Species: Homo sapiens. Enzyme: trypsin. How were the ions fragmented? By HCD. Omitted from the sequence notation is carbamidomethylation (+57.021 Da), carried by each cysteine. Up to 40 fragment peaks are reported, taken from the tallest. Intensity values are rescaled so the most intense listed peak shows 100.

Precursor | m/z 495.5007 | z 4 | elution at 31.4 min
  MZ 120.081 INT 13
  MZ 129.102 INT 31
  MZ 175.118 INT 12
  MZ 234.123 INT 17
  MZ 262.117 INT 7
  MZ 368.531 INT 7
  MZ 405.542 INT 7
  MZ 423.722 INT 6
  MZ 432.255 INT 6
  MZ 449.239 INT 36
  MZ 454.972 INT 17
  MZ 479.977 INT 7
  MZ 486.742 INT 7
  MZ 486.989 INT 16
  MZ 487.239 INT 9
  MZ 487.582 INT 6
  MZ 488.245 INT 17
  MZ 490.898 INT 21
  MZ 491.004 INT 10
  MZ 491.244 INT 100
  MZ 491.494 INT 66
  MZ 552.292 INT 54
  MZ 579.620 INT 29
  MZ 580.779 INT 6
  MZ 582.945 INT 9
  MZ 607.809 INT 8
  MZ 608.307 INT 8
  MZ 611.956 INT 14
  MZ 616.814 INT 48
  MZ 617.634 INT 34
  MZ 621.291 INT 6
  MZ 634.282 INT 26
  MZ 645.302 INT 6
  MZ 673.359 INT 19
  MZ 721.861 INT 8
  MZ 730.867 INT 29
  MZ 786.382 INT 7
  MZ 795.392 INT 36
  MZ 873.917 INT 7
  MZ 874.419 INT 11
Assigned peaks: 175.118 y1 +R; 432.255 y3 +KE; 423.722 y6++ +REE; 488.245 y7++ +E; 552.292 y8++ +K; 368.531 y8+++; 616.814 y9++ +E; 673.359 y10++ +L; 449.239 y10+++; 730.867 y11++ +D; 487.582 y11+++; 795.392 y12++ +E; 579.620 y13+++ +F; 617.634 y14+++ +N; 634.282 b5; 607.809 y9-H2O++; 721.861 y11-H2O++; 786.382 y12-H2O++; 491.244 prec-NH3++++; 234.123 int. NF-CO; 262.117 int. NF; 120.081 imm. F; 491.494 prec-NH3++++ 13C; 608.307 y9-H2O++ 13C
Candidate: KNFEDLEKEREEKER 99%
PTMs: none; Elemental formula: C83H135N25O31; Mass error: -1.0 ppm; Share of listed intensity explained: 76%; Protein: Nexilin (NEXN, Q0ZGT2); Protein's organism: Homo sapiens; Measured neutral mass: 1977.974 Da; Residues the ladder does not order: R10-E12, K13-E14